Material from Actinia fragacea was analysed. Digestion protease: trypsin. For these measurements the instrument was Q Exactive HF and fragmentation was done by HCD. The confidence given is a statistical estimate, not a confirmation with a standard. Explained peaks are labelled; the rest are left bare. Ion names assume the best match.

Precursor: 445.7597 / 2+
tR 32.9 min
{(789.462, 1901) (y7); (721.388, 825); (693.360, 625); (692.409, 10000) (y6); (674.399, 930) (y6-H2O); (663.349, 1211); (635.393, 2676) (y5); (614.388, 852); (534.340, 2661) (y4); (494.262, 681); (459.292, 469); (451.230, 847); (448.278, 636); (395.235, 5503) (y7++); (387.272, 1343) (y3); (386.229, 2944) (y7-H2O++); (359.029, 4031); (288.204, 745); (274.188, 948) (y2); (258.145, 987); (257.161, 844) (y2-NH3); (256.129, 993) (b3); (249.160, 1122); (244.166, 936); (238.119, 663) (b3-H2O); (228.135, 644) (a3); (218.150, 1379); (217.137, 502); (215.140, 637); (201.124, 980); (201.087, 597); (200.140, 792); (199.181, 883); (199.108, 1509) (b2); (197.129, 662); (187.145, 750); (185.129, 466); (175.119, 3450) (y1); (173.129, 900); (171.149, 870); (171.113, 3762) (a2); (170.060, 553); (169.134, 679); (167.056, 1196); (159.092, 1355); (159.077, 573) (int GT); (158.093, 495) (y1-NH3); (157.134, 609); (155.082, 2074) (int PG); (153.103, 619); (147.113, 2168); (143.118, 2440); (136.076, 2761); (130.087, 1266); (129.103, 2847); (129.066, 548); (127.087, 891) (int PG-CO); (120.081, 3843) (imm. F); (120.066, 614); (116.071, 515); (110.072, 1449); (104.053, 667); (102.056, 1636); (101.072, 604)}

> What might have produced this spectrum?
TPGTFLVR
Assignment confidence: very strong

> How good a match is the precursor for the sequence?
The computed m/z is 445.7584; the error is therefore +3.0 ppm.

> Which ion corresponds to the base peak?
What appears at m/z 692.409 is y6, namely the last 6 residues (GTFLVR), charge 1+.

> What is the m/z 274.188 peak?
Peak m/z 274.188 -> y2: the last 2 residues (VR), charge 1+.

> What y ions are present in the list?
y1, y2, y3, y4, y5, y6 and y7.